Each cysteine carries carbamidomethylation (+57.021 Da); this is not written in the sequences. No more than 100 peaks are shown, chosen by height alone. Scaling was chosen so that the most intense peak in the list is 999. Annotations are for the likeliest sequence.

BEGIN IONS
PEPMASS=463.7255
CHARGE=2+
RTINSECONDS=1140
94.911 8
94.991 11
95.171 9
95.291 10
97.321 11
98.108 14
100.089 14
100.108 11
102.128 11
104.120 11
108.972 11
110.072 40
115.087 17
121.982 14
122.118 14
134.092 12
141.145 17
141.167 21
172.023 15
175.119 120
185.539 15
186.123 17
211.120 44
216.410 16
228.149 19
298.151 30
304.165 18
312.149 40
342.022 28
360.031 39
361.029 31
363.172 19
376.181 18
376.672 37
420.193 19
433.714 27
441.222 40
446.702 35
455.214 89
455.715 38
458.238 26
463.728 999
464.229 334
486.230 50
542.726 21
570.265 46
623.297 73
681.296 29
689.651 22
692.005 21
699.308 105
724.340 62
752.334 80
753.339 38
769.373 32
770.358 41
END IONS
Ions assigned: [(175.119, "y1 +R"), (304.165, "y2 +E"), (441.222, "y3 +H"), (570.265, "y4 +E"), (699.308, "y5 +E"), (228.149, "b2 +AR"), (486.230, "b4 +EE"), (623.297, "b5 +H"), (312.149, "b5^2"), (752.334, "b6 +E"), (376.672, "b6^2"), (681.296, "y5-18"), (211.120, "b2-17"), (458.238, "a4"), (724.340, "a6"), (455.214, "p-17^2"), (463.728, "p^2"), (110.072, "H immonium"), (455.715, "p-17^2 M+1"), (464.229, "p^2 M+1"), (753.339, "b6 M+1")]
Matches:
* AREEHER [0.99]
Molecular formula: C36H59N15O14
Calculated monoisotopic mass: 925.4366 Da
Mass error: -0.2 ppm
Explained intensity: 78%
Protein match: Hsc70-interacting protein (ST13, P50502)
Position in protein: 257-263
Observed mass: 925.436 Da
Residues whose order the peaks leave open: A1-R2

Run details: Organism(s): Homo sapiens. Sample details: strain: Huh7.5; material: hepatoma cells; treatment: transfected with eYFP-ATZ; extract: GFP-Trap pull-down of eYFP-ATZ. Enzyme: trypsin. Fragmented using HCD.